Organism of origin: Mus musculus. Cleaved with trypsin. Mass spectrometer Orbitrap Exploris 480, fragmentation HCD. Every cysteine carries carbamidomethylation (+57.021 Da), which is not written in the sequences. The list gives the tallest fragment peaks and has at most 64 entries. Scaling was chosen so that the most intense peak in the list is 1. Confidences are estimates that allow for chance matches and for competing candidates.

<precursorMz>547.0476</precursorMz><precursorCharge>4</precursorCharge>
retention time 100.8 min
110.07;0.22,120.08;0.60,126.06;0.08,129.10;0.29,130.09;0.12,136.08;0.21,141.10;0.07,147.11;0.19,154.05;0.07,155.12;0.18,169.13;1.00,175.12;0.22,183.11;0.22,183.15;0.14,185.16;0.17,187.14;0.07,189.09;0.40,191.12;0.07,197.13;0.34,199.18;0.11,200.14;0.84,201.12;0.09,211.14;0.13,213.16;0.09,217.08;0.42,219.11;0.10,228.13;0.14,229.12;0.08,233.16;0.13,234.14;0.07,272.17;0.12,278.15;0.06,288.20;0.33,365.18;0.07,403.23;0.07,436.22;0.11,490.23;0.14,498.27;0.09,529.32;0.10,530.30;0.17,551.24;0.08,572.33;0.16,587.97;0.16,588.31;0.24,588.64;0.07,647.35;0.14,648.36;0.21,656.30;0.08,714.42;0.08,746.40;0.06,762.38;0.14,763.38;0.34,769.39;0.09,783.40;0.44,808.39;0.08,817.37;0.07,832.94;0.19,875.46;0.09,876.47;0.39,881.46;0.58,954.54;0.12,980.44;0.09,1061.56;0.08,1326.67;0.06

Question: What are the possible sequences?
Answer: NLPVPVYLRPLDEKDASMK 99%

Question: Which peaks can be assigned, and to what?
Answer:
129.10	y1-H2O
130.09	y1-NH3
136.08	Imm-Y
147.11	y1
200.14	a2
228.13	b2
278.15	y2
365.18	y3
436.22	y4
551.24	y5
587.97	y15+++
783.40	y13++
808.39	y7
832.94	y14++
881.46	y15++
Likely also present: SELDMLDIR [z=2] - y1 175.12, b2 217.08, y2 288.20, y3 403.23, y5 647.35, y6 762.38, y7 875.46